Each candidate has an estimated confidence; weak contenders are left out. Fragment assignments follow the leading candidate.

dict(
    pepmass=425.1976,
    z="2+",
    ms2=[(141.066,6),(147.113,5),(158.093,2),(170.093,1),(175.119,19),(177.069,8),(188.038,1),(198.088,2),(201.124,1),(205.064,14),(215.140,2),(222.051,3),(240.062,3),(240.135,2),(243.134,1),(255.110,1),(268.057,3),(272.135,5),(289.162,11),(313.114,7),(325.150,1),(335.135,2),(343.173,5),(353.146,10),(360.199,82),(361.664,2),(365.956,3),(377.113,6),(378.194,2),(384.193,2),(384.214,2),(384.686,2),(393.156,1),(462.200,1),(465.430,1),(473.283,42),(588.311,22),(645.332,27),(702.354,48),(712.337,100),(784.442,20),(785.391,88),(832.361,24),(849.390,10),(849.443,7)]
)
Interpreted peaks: {"175.119": "y1 +R", "289.162": "y2 +N", "360.199": "y3 +A", "473.283": "y4 +I", "588.311": "y5 +D", "645.332": "y6 +G", "702.354": "y7 +G", "205.064": "b2 +M(+15.99)G", "377.113": "b4 +GD", "158.093": "y1-NH3", "272.135": "y2-NH3", "343.173": "y3-NH3", "141.066": "b2-CH4SO", "198.088": "b3-CH4SO", "313.114": "b4-CH4SO", "177.069": "a2", "849.390": "precursor"}
Candidate: M(+15.99)GGDIANR, probability 0.99
Mods: oxidation on M1 | Calculated monoisotopic mass: 848.3811 Da | Error: -0.5 ppm | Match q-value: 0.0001 | Organism: Mus musculus | Residues whose order the peaks leave open: none

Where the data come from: The origin of the sample is Mus musculus. Proteins were proteolysed with trypsin. MS used: Q Exactive HF. Note that fragments of known charge are reported as if singly charged.